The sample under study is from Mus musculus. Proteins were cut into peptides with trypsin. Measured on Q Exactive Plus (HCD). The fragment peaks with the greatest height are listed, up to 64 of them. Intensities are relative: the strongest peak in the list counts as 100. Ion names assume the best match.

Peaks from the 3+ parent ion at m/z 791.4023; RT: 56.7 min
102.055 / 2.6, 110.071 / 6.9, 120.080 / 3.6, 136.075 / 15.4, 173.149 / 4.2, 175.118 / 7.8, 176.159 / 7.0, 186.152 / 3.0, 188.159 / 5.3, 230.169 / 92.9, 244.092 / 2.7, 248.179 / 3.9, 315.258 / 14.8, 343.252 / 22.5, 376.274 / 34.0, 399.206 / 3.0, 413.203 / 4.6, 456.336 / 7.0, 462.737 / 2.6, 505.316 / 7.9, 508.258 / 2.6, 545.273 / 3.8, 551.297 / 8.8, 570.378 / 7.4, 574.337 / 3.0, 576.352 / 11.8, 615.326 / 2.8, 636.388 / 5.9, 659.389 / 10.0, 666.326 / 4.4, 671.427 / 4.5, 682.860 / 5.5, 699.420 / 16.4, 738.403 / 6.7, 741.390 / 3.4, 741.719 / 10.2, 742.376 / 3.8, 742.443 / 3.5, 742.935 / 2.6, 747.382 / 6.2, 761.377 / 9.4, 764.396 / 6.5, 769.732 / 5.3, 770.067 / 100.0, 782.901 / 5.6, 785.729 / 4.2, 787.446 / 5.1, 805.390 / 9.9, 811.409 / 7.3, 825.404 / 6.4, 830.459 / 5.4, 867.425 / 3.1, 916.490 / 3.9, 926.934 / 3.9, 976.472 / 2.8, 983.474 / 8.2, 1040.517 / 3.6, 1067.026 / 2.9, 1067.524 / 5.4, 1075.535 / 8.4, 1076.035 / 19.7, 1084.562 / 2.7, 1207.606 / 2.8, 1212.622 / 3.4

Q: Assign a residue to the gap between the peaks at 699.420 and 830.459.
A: The spacing of 131.039 matches methionine (M), whose residue mass is 131.040.

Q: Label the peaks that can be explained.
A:
ion	m/z
y1	376.274
y2	505.316
y3	576.352
b1	343.252
b2	456.336
b3	570.378
b4	699.420
b5	830.459
b7(2+)	551.297
b8(2+)	615.326
b10(2+)	761.377
b11(2+)	825.404
y4-CH4SO	659.389
y5-CH4SO	787.446
y6-CH4SO	916.490
y8-CH4SO	1207.606
b7-NH3	1084.562
b8-NH3	1212.622
a1	315.258
a4	671.427
precursor-CH4SO(3+)	770.067
precursor-NH3(3+)	785.729
imm E	102.055
imm Y	136.075
whole tag	230.169

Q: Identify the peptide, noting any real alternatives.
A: (+229.16)-ILNEMRDQYEQM(+15.99)AEK(+229.16) (confident)

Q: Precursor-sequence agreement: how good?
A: m/z calculated: 791.4045. Resulting error: -2.8 ppm.

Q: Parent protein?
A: Keratin, type I cytoskeletal 16 (Krt16, Q9Z2K1), residues 281 to 295 (not unique: other genes encoding it, 2).

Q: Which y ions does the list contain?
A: y1, y2 and y3.

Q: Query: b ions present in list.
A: b1, b2, b3, b4, b5, b7, b8, b10 and b11.